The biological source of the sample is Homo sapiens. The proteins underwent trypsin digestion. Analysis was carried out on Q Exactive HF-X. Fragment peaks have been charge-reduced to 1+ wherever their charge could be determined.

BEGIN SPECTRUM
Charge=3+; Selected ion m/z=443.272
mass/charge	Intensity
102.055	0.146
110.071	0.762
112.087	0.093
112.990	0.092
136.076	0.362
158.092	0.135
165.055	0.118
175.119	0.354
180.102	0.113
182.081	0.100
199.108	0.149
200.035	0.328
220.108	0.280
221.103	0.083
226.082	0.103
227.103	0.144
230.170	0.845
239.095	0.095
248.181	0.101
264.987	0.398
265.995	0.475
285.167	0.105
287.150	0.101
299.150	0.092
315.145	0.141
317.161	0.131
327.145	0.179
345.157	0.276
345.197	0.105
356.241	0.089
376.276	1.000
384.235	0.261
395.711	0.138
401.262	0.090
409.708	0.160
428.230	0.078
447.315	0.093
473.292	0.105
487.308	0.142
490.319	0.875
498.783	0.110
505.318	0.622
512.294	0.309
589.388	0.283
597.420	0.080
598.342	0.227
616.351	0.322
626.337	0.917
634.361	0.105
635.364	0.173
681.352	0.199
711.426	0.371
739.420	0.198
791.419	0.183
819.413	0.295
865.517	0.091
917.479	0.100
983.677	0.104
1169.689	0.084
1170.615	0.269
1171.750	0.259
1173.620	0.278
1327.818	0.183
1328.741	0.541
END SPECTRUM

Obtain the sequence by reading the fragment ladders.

With a charge of 3+, the precursor at m/z 443.272 amounts to 1326.794 Da as a neutral molecule.

y series read C-terminus first; origin at water plus a proton (19.018):
y1 376.276: +357.258 = K(+229.16)
y2 490.319: +114.043 = N
y3 589.388: +99.069 = V
The last y ion falls 738.41 short of MH+, which corresponds to an unread stretch

b series, read from the N-terminus, starting from a proton (1.007):
b2 285.167: +284.160 = a gap consistent with Q + R
b3 384.235: +99.068 = V
b4 512.294: +128.059 = Q
b5 626.337: +114.043 = N
b6 739.420: +113.083 = L/I
Beyond the last b ion, up to the whole peptide (MH+, less water): 570.37 = an unread stretch

Partial sequence: (284.160 Da)VQNLVNK(+229.16). Any L could be I.

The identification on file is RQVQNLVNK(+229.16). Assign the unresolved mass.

284.160 Da is RQ, whose residues add up to 284.160.
Whole peptide: calculated 1326.793 Da, measured 1326.794.

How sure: 0.99
Marked peaks:
* 112.087 = imm(R-NH3)
* 230.170 = tag ion
* 285.167 = b2
* 356.241 = a3
* 376.276 = y1
* 384.235 = b3
* 473.292 = y2-NH3
* 490.319 = y2
* 512.294 = b4
* 589.388 = y3
* 598.342 = a5
* 626.337 = b5
* 711.426 = a6
* 739.420 = b6